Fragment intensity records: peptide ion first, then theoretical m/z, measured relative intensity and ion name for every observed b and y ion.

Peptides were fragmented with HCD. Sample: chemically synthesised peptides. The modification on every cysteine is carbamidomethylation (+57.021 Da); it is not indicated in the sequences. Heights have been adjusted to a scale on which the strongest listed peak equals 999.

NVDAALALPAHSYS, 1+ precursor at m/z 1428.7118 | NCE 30
214.119	36	b2
329.146	39	b3
400.183	83	b4
471.220	140	b5
493.204	281	y4
564.241	39	y5
584.304	150	b6
655.341	262	b7
661.294	999	y6
768.425	92	b8
774.378	196	y7
845.415	65	y8
958.499	37	y9
1029.536	34	y10
1073.574	53	b11
1100.573	35	y11
1160.606	74	b12

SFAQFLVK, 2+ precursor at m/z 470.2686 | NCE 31
147.113	137	y1
235.108	306	b2
246.181	94	y2
306.145	28	b3
359.265	71	y3
426.753	33	y7²⁺
506.334	137	y4
634.392	152	y5
705.429	999	y6
852.498	24	y7

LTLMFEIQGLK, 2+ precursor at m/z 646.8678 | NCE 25
147.113	82	y1
215.139	427	b2
260.197	7	y2
317.218	128	y3
328.223	150	b3
344.205	5	y6²⁺
417.740	26	y7²⁺
445.277	87	y4
459.264	75	b4
483.260	47	y8²⁺
539.802	197	y9²⁺
558.361	124	y5
590.326	67	y10²⁺
606.332	40	b5
687.404	303	y6
735.375	31	b6
834.472	999	y7
848.459	22	b7
965.512	724	y8
976.517	16	b8
1033.539	17	b9
1078.597	625	y9
1146.623	15	b10
1179.644	117	y10

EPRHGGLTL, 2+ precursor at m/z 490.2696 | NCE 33
132.102	465	y1
233.150	999	y2
317.656	373	b6²⁺
374.198	350	b7²⁺
383.204	143	b3
424.722	209	b8²⁺
425.748	148	y8²⁺
520.263	85	b4
577.284	61	b5
597.336	60	y6
634.306	477	b6
747.390	660	b7
753.437	79	y7
848.437	136	b8
850.489	47	y8

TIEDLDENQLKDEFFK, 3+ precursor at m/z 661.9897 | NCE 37
147.113	920	y1
215.139	955	b2
294.181	999	y2
344.182	55	b3
441.250	380	y3
459.209	63	b4
570.292	429	y4
584.803	85	y9²⁺
649.325	192	y10²⁺
650.325	74	b11²⁺
685.319	534	y5
687.320	57	b6
706.838	201	y11²⁺
707.838	73	b12²⁺
763.380	145	y12²⁺
813.414	600	y6
820.894	70	y13²⁺
885.415	85	y14²⁺
926.498	390	y7
1054.557	97	y8
1168.600	233	y9
1297.642	108	y10
1412.669	139	y11
1414.670	39	b12

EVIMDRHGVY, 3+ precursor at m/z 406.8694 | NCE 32
182.081	999	y1
229.118	48	b2
281.150	91	y2
316.169	53	y5²⁺
338.171	16	y3
373.683	91	y6²⁺
439.203	659	y7²⁺
473.243	19	b4
475.230	107	y4
495.745	285	y8²⁺
631.331	237	y5
746.358	659	y6
877.398	801	y7
990.483	20	y8

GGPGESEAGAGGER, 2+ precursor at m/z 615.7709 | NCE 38
115.050	11	b2
175.119	151	y1
212.103	84	b3
269.124	123	b4
304.162	10	y2
309.154	2	y7²⁺
361.183	33	y3
398.167	67	b5
418.204	143	y4
485.199	13	b6
489.242	82	y5
546.263	458	y6
558.749	262	y12²⁺
587.260	8	y13²⁺
614.242	4	b7
617.300	643	y7
685.279	3	b8
746.343	340	y8
833.375	999	y9
927.380	2	b12
962.417	246	y10
1019.439	471	y11
1116.492	20	y12

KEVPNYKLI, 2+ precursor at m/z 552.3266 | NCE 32
132.102	119	y1
245.186	541	y2
258.145	219	b2
357.213	999	b3
373.281	228	y3
374.224	81	y6²⁺
423.758	21	y7²⁺
430.237	23	b7²⁺
454.266	35	b4
486.779	512	b8²⁺
536.344	100	y4
568.309	231	b5
650.387	55	y5
731.372	714	b6
747.440	890	y6
846.508	279	y7
859.467	577	b7
972.551	78	b8
975.551	103	y8

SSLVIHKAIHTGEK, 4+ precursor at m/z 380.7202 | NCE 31
147.113	286	y1
167.092	104	y3²⁺
175.071	238	b2
276.155	33	y2
286.145	92	y5²⁺
288.155	20	b3
295.171	25	y8³⁺
319.187	28	b6²⁺
333.177	163	y3
340.858	164	y9³⁺
378.552	186	y10³⁺
387.224	15	b4
411.575	156	y11³⁺
434.225	407	y4
442.253	174	y8²⁺
449.270	90	y12³⁺
500.308	15	b5
510.783	999	y9²⁺
567.325	376	y10²⁺
571.283	240	y5
616.859	284	y11²⁺
673.401	23	y12²⁺
684.367	120	y6
755.405	425	y7
883.500	403	y8
1020.559	62	y9

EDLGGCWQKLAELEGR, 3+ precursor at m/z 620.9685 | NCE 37
175.119	211	y1
232.140	443	y2
245.077	363	b2
358.161	40	b3
361.183	230	y3
458.267	107	y8²⁺
474.267	484	y4
603.310	564	y5
615.336	81	y10²⁺
674.347	999	y6
695.351	86	y11²⁺
723.862	79	y12²⁺
752.372	395	y13²⁺
787.431	819	y7
808.914	86	y14²⁺
866.428	30	y15²⁺
915.526	576	y8
1043.584	284	y9
1229.664	112	y10